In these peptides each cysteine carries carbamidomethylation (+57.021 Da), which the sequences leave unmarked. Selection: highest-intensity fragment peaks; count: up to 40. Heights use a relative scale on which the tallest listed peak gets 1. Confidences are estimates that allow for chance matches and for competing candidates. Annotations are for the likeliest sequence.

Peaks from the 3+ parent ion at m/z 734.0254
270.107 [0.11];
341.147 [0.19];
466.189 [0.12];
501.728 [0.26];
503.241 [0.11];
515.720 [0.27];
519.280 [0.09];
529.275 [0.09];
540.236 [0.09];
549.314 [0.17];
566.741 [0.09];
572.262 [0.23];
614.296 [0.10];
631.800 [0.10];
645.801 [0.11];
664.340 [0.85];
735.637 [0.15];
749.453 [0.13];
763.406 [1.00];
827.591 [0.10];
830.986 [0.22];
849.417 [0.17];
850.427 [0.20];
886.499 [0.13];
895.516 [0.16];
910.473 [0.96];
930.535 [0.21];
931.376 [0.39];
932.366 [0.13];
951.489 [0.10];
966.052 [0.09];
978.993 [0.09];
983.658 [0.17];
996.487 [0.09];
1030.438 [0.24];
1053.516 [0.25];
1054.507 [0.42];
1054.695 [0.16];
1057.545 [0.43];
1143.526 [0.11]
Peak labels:
| m/z | ion |
|---|---|
| 549.314 | y4 |
| 664.340 | y5 +D |
| 763.406 | y6 +V |
| 910.473 | y7 +F |
| 1057.545 | y8 +F |
| 529.275 | y8++ |
| 978.993 | y17++ |
| 931.376 | b10 |
| 466.189 | b10++ |
| 1030.438 | b11 +V |
| 515.720 | b11++ |
| 1143.526 | b12 +L |
| 572.262 | b12++ |
| 645.801 | b13++ +F |
Interpretation: DGAGSDQGKDVLFFVDNIFR (0.90)
Modifications: none
Elemental formula: C98H146N26O32
Error: -2.4 ppm
Share of listed intensity explained: 56%
Cleavages seen: 8 of 19
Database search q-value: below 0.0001
Order not fixed by the main ion series: D1-A3, G4-D10, N17-R20

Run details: Sample: Flavobacterium sp. F52. Conditions of this sample: strain: DSM2064 (UW101); material: whole cells; medium: minimal A medium with xyloglucan. Digestion was done with trypsin. These spectra were measured on Orbitrap Fusion.